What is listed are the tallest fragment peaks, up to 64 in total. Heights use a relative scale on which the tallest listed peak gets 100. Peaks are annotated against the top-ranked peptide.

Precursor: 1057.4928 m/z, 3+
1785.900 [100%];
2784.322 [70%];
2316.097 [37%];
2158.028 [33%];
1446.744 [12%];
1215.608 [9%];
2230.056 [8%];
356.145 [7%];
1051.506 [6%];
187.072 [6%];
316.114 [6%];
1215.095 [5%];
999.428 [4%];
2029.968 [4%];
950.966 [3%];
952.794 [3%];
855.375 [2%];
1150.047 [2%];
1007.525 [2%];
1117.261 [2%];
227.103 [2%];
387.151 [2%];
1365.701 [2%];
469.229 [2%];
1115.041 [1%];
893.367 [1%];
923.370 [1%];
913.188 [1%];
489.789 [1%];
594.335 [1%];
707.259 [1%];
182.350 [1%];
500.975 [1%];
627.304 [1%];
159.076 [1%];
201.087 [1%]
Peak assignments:
mz,ion
159.076,a2
187.072,b2
201.087,internal EA
227.103,internal PE
316.114,b3
356.145,internal PEE
387.151,b4
469.229,internal PEEL
594.335,y6
855.375,b8
950.966,y18(2+)
1115.041,y22(2+)
1150.047,y23-NH3(2+)
1215.095,y24(2+)
1446.744,y13
1785.900,y17
2029.968,y19
2158.028,y21
2316.097,y23
2784.322,y27
Best match: GEEAPEELSAGAEDPGANPQEDVQRPPAPGR (90%)
Calculated mass: 3169.4548 Da | Precursor mass error: +0.5 ppm | Explained intensity: 87% | Backbone bonds with an ion: 12 of 30 | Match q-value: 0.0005 | Precursor neutral mass: 3169.457 Da

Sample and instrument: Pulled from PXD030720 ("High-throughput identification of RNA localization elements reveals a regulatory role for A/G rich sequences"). The specimen is from Mus musculus. Sample conditions: material: RNA pull-down eluate from differentiated neuronal cell lysate; extract: desthiobiotinylated RNA affinity purification. The protein sample was treated with trypsin for digestion. Tandem mass spectra were obtained on Q Exactive HF. Fragment m/z values are singly charged equivalents where a charge could be assigned, and as recorded otherwise.